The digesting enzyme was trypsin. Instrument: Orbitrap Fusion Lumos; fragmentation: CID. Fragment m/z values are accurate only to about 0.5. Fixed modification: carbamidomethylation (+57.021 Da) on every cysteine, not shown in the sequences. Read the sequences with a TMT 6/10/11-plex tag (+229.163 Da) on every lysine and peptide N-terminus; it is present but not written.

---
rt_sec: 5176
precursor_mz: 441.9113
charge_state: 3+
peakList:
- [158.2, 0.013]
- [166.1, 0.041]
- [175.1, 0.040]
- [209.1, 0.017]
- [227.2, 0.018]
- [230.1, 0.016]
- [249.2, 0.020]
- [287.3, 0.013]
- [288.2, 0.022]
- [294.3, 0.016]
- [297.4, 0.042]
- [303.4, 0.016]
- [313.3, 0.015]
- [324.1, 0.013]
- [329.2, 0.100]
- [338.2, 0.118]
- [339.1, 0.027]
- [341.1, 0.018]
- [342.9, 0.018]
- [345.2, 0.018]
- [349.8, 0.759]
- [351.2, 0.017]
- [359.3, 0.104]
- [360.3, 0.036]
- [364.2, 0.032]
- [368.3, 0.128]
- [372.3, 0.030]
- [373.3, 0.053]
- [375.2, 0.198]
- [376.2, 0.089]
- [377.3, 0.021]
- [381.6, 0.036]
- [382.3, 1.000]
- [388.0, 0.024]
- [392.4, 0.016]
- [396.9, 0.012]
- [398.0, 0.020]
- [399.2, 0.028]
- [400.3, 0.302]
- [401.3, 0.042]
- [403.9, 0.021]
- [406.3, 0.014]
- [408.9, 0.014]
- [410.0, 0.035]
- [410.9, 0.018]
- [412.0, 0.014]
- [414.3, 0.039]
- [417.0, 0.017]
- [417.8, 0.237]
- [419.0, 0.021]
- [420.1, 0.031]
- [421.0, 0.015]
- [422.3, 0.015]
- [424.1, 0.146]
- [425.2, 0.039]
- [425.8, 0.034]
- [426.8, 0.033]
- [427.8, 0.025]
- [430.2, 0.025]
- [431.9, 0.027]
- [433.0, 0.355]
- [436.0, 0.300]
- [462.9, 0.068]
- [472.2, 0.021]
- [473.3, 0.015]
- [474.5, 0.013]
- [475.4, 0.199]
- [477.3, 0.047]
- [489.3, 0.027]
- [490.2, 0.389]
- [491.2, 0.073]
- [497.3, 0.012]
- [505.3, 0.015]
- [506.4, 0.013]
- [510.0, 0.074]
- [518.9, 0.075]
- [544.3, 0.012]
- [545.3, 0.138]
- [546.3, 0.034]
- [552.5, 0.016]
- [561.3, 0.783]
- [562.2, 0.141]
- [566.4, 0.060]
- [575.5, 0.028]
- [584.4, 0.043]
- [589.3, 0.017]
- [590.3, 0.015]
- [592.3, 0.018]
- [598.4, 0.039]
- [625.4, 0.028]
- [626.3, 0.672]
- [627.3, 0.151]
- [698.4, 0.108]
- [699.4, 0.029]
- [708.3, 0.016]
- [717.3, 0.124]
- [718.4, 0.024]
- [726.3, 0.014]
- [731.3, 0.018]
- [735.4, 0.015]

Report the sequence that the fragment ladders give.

Precursor m/z 441.9113, charge 3+, neutral mass 1322.712 Da.

y series (read from the C-terminus; start 19.018, water plus a proton):
y1 175.1: +156.1 = R
y2 288.2: +113.1 = L/I
y3 375.2: +87.0 = S
y4 490.2: +115.0 = D
y5 561.3: +71.1 = A
y6 698.4: +137.1 = H
Last y -> MH+ (whole peptide): 625.3 = a gap of unknown composition

b series (read from the N-terminus; start 1.007, a proton):
b2 400.3: +399.3 = a gap that may be A + V, or G + L/I, after taking off the terminal +229.16 (this step gives no order)
b4 626.3: +226.0 = a gap that may be E + P, or L/I + L/I (this step gives no order)

Reading, N- to C-terminus: [gap 399.3][gap 226.0]HADSLR (unresolved stretches are given as masses). Read L as L or I.

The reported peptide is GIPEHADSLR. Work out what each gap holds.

399.3: [TMT6plex]-GI, 399.268 by calculation
226.0: PE, 226.095 by calculation
Peptide mass: 1322.715 Da (calculated).

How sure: 99%
Peak assignments: 382.3 -> b5++ or b2-H2O+, 561.3 -> y5+, 349.8 -> y6++, 626.3 -> b4+, 490.2 -> y4+, 400.3 -> b2+, 436.0 -> prec-H2O+++, 417.8 -> b6++, 475.4 -> b7++, 375.2 -> y3+, 627.3 -> b4+ iso1, 562.2 -> y5+ iso1, 698.4 -> y6+, 491.2 -> y4+ iso1, 401.3 -> b2+ iso1, 175.1 -> y1+, 414.3 -> y7++, 372.3 -> a2+, 699.4 -> y6+ iso1, 288.2 -> y2+, 472.2 -> y4-H2O+